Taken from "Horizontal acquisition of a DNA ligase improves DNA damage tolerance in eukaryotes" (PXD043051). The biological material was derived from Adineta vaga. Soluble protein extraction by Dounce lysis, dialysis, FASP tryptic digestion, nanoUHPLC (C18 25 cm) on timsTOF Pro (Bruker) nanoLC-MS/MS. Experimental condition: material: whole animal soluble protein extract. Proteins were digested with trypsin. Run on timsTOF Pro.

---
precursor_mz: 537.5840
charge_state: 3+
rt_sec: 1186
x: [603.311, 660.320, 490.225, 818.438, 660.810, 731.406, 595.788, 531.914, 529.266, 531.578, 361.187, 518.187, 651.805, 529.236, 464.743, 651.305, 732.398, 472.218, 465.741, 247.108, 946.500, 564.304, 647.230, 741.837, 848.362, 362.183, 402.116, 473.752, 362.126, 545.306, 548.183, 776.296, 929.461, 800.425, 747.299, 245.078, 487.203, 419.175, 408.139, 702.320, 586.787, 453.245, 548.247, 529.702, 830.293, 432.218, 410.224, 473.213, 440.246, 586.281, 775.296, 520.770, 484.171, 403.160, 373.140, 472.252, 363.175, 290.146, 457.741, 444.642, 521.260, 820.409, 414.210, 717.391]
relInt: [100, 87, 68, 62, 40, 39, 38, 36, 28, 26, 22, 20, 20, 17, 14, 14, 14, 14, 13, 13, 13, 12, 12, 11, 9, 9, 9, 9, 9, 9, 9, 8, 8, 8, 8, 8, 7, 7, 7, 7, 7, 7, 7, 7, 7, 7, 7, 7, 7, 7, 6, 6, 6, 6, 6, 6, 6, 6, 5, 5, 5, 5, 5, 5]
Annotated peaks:
290.146: y2
361.187: y3
490.225: y4
603.311: y5
731.406: y6
818.438: y7
946.500: y8
473.752: y8^2
595.788: y10^2
741.837: y12^2
472.218: y4-H2O
586.281: y5-NH3
800.425: y7-H2O
929.461: y8-NH3
464.743: y8-H2O^2
529.266: y9-H2O^2
586.787: y10-H2O^2
651.305: y11-H2O^2
403.160: b3-H2O
518.187: b4-H2O
647.230: b5-H2O
775.296: b6-H2O
531.578: p-H2O^3
245.078: ED internal
408.139: YED internal
531.914: p-H2O^3 M+1
651.805: y11-H2O^2 M+1
Top hit: QYEDEQSKLEADR
Estimated confidence: 99%
Molecular formula: C66H103N19O28 | Monoisotopic mass: 1609.7220 Da | Explained intensity: 60% | Backbone bonds with an ion: 9 of 12 | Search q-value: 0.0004 | Residues the ladder does not order: Y2-E3, D4-E5, D12-R13